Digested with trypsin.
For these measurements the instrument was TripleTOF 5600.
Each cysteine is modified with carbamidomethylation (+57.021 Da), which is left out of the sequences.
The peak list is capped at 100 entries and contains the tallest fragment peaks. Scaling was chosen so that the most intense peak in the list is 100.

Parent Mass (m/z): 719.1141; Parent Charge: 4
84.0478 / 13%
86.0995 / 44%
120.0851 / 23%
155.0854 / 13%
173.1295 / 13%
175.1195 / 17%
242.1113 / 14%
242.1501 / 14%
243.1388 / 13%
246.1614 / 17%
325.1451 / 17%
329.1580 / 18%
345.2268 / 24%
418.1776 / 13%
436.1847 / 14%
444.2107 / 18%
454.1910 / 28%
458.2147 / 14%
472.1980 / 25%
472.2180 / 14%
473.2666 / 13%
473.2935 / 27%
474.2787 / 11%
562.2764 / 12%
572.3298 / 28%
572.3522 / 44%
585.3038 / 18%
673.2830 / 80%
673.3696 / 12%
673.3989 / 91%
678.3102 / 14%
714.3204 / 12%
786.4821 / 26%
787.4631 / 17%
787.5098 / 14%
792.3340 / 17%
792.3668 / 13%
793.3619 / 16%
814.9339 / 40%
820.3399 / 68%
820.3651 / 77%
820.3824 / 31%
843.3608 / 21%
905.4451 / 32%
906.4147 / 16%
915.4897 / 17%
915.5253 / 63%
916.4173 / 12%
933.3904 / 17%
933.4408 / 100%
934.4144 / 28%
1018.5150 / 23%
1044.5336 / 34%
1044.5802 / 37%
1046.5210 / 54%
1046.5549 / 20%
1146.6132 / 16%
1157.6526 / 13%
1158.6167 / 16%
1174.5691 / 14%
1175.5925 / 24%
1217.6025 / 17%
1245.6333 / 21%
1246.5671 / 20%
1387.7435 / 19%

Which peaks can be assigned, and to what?
mz,ion
175.1195,y1
345.2268,y3
572.3522,y5
673.3989,y6
786.4821,y7
915.5253,y8
1044.5802,y9
1157.6526,y10
1387.7435,y12
814.9339,y15²⁺
329.1580,b3
673.2830,b6
820.3651,b7
933.4408,b8
1046.5210,b9
1174.5691,b10
1245.6333,b11
916.4173,b8-NH3
458.2147,b8-H2O²⁺
792.3668,a7
905.4451,a8
242.1113,int PGS
242.1501,int LQ

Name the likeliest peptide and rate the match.
RGDESQFLLQAPGSTELEELTVQVAR (confident)

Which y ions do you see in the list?
y1, y3, y5, y6, y7, y8, y9, y10, y12 and y15.

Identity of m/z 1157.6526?
The ion observed at m/z 1157.6526 is y10. It represents the last 10 residues (LEELTVQVAR), charge 1+.

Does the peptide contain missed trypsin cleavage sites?
After R1; 1 in total.